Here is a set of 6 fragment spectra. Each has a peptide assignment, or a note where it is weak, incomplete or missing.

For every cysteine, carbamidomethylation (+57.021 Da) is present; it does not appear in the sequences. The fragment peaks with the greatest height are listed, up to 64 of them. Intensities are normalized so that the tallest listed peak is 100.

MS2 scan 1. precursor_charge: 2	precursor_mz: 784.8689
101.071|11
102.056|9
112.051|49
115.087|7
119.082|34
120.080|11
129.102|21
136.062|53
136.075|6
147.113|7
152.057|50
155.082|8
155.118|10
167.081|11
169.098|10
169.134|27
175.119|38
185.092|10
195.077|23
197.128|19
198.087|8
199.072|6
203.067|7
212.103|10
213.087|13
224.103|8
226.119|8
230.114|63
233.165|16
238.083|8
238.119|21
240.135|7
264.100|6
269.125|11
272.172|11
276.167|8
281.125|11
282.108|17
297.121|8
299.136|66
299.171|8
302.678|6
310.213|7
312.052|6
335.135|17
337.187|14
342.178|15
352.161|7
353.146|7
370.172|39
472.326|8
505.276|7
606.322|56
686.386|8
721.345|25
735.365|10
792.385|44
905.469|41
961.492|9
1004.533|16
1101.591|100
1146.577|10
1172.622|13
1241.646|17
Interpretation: TQS(+79.97)APVLADTTQTR
P(correct): 99%
Modified residues: phosphorylation on S3
Chemical formula: C61H106N19O27P
Share of listed intensity explained: 52%
Bond coverage: 11 of 13
From protein: Development and carotenogenesis control-1 protein (dcc-1, Q7SFA8)
Residues the ladder does not order: T1-Q2, T11-Q12
Ion assignments: [(101.071, "immonium Q"), (169.098, "internal-AP"), (169.134, "internal-PV-CO"), (175.119, "y(1)+"), (197.128, "internal-PV"), (212.103, "b(2)-H2O+"), (213.087, "b(2)-NH3+"), (230.114, "b(2)+"), (276.167, "y(2)+"), (299.136, "b(3)-H3PO4+"), (310.213, "internal-PVL"), (370.172, "b(4)-H3PO4+"), (505.276, "y(4)+"), (606.322, "y(5)+"), (721.345, "y(6)+"), (792.385, "y(7)+"), (905.469, "y(8)+"), (1004.533, "y(9)+"), (1101.591, "y(10)+"), (1172.622, "y(11)+"), (1241.646, "y(12)-H3PO4+")]

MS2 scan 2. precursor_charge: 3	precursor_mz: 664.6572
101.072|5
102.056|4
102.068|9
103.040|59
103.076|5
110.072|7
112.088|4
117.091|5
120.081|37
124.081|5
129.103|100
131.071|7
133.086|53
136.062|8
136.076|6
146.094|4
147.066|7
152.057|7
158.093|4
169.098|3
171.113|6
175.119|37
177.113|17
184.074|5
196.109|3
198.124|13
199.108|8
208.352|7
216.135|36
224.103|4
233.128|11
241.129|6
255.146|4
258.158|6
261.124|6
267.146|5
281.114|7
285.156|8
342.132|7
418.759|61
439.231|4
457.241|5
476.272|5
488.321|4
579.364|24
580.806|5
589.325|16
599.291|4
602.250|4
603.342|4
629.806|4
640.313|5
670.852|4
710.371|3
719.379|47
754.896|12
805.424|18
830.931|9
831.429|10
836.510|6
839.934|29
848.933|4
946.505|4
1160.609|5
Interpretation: SKS(+79.97)TAPYPEDTRPPPLR
P(correct): 95%
Modified residues: phosphorylation on S3
Chemical formula: C84H135N24O30P
Share of listed intensity explained: 48%
Bond coverage: 10 of 16
From protein: Chitin synthase regulator 3 (NCU02351, V5IML5)
Residues the ladder does not order: S1-K2, P8-E9, T11-R12, P13-L16
Ion assignments: [(102.056, "immonium E"), (112.088, "immonium R-NH3"), (136.076, "immonium Y"), (158.093, "y(1)-NH3+"), (169.098, "internal-AP"), (175.119, "y(1)+"), (198.124, "b(2)-H2O+"), (199.108, "b(2)-NH3+"), (216.135, "b(2)+"), (233.128, "internal-PY-CO"), (258.158, "internal-TR"), (261.124, "internal-PY"), (285.156, "b(3)-H3PO4+"), (342.132, "internal-PED"), (418.759, "y(7)++"), (457.241, "b(5)-H3PO4+"), (476.272, "y(8)++"), (579.364, "y(5)+"), (580.806, "y(10)-NH3++"), (589.325, "y(10)++"), (602.250, "internal-PYPED"), (670.852, "y(11)++"), (710.371, "y(12)-H2O++"), (719.379, "y(12)++"), (754.896, "y(13)++"), (805.424, "y(14)++"), (836.510, "y(7)+"), (839.934, "y(15)-H3PO4++"), (1160.609, "y(10)-NH3+")]

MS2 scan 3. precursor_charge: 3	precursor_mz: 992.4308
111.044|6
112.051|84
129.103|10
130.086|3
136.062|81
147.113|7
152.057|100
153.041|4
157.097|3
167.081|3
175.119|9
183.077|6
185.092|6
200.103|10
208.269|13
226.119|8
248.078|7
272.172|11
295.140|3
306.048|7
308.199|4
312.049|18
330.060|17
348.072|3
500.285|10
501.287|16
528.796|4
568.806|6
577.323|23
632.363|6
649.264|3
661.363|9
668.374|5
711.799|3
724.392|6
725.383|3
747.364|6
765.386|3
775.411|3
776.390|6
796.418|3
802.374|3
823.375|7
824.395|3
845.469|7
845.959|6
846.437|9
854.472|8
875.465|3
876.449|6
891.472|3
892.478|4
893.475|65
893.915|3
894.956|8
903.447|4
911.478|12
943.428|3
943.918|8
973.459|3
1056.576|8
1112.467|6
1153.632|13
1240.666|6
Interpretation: AQETTRDGSDS(+79.97)PSGS(+79.97)VSPPIANGTNNKK
P(correct): 25%
Runners-up: AQETTRDGS(+79.97)DS(+79.97)PSGSVSPPIANGTNNKK, probability 20%; AQETTRDGSDS(+79.97)PS(+79.97)GSVSPPIANGTNNKK, probability 15%; AQETTRDGS(+79.97)DSPSGS(+79.97)VSPPIANGTNNKK, probability 10%
Ion assignments (first sequence): [(129.103, "y(1)-H2O+"), (130.086, "y(1)-NH3+"), (147.113, "y(1)+"), (183.077, "b(2)-NH3+"), (200.103, "b(2)+"), (528.796, "y(10)++"), (568.806, "y(11)-NH3++"), (577.323, "y(11)++"), (661.363, "y(6)+"), (775.411, "y(7)+"), (802.374, "b(7)+"), (846.437, "y(8)+"), (1056.576, "y(10)+"), (1153.632, "y(11)+"), (1240.666, "y(12)+")]

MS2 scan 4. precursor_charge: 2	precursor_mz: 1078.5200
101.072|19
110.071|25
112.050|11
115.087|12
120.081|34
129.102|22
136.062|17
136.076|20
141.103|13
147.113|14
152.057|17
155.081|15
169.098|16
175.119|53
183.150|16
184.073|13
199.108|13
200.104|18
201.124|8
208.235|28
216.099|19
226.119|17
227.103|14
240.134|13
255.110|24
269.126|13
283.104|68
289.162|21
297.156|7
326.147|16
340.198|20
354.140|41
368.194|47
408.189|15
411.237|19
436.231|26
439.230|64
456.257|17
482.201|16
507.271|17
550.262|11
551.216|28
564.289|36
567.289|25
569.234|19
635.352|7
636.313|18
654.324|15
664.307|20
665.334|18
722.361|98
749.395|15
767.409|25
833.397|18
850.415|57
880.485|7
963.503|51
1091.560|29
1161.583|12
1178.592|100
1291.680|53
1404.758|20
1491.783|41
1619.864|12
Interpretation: LS(+79.97)GGAAQSLLSQLQGTGAFNR
P(correct): 90%
Modified residues: phosphorylation on S2
Chemical formula: C88H147N28O33P
Share of listed intensity explained: 59%
Bond coverage: 15 of 20
From protein: 26S proteasome regulatory subunit RPN2 (rpn-2, Q7S0G3)
Residues the ladder does not order: L1-A6
Ion assignments: [(101.072, "immonium Q"), (120.081, "immonium F"), (175.119, "y(1)+"), (200.104, "internal-AQ"), (201.124, "internal-SL"), (216.099, "internal-QS"), (240.134, "b(3)-H3PO4+"), (289.162, "y(2)+"), (297.156, "b(4)-H3PO4+"), (368.194, "b(5)-H3PO4+"), (436.231, "y(3)+"), (439.230, "b(6)-H3PO4+"), (507.271, "y(4)+"), (564.289, "y(5)+"), (567.289, "b(7)-H3PO4+"), (654.324, "b(8)-H3PO4+"), (665.334, "y(6)+"), (722.361, "y(7)+"), (767.409, "b(9)-H3PO4+"), (833.397, "y(8)-NH3+"), (850.415, "y(8)+"), (880.485, "b(10)-H3PO4+"), (963.503, "y(9)+"), (1091.560, "y(10)+"), (1178.592, "y(11)+"), (1291.680, "y(12)+"), (1404.758, "y(13)+"), (1491.783, "y(14)+"), (1619.864, "y(15)+")]

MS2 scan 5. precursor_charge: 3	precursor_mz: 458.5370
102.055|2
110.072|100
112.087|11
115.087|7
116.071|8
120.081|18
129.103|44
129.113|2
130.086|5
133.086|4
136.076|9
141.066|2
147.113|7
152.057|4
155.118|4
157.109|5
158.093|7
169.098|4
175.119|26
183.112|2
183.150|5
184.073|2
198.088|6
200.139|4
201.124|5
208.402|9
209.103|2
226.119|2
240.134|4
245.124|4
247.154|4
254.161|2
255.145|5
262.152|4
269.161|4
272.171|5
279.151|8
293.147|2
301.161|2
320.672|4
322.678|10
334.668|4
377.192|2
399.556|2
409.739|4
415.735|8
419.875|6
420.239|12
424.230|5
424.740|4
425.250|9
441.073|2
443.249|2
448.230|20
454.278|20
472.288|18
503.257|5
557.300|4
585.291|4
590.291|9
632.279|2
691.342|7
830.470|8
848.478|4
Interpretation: RSGFHTSAS(+79.97)TSR
P(correct): 50%
Runners-up: RSGFHTS(+79.97)ASTSR, probability 20%; RSGFHTSAST(+79.97)SR, probability 15%; RSGFHT(+79.97)SASTSR, probability 10%
From protein: Protein phosphatase type 1 complex subunit Hex2/Reg1 (NCU09310, V5IQL7)
Ion assignments (first sequence): [(110.072, "immonium H"), (112.087, "immonium R-NH3"), (120.081, "immonium F"), (129.113, "a(1)+"), (157.109, "y(1)-H2O+"), (158.093, "y(1)-NH3+"), (175.119, "y(1)+"), (245.124, "y(2)-NH3+"), (262.152, "y(2)+"), (293.147, "b(5)++"), (301.161, "b(3)+"), (334.668, "b(6)-H2O++"), (448.230, "b(4)+"), (503.257, "y(5)-H3PO4+"), (585.291, "b(5)+"), (590.291, "y(6)-H3PO4+"), (691.342, "y(7)-H3PO4+")]

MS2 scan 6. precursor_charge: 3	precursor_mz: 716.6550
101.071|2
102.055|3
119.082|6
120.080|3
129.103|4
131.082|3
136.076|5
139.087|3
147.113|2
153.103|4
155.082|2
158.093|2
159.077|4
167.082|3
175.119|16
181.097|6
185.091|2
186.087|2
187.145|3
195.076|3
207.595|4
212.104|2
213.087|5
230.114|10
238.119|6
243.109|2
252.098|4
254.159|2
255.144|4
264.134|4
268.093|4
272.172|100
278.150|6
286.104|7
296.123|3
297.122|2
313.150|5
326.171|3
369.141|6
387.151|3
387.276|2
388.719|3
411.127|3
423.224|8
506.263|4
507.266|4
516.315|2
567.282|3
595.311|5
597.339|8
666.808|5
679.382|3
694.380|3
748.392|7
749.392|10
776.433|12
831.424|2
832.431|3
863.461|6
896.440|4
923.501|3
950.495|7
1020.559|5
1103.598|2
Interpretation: S(+79.97)SETLSAEANQSSPYELVR
P(correct): 35%
Runners-up: SSETLS(+79.97)AEANQSSPYELVR, probability 25%; SS(+79.97)ETLSAEANQSSPYELVR, probability 20%; SSET(+79.97)LSAEANQSSPYELVR, probability 15%
From protein: Chitin synthase activator (NCU09322, V5IRJ9)
Ion assignments (first sequence): [(101.071, "immonium Q"), (102.055, "immonium E"), (136.076, "immonium Y"), (158.093, "y(1)-NH3+"), (175.119, "y(1)+"), (286.104, "b(3)-H3PO4+"), (387.151, "b(4)-H3PO4+"), (387.276, "y(3)+"), (388.719, "y(6)++"), (516.315, "y(4)+"), (679.382, "y(5)+"), (776.433, "y(6)+"), (863.461, "y(7)+"), (950.495, "y(8)+")]

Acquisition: Derived from Neurospora crassa. Proteolytic enzyme: trypsin. What were the spectra measured on? Q Exactive.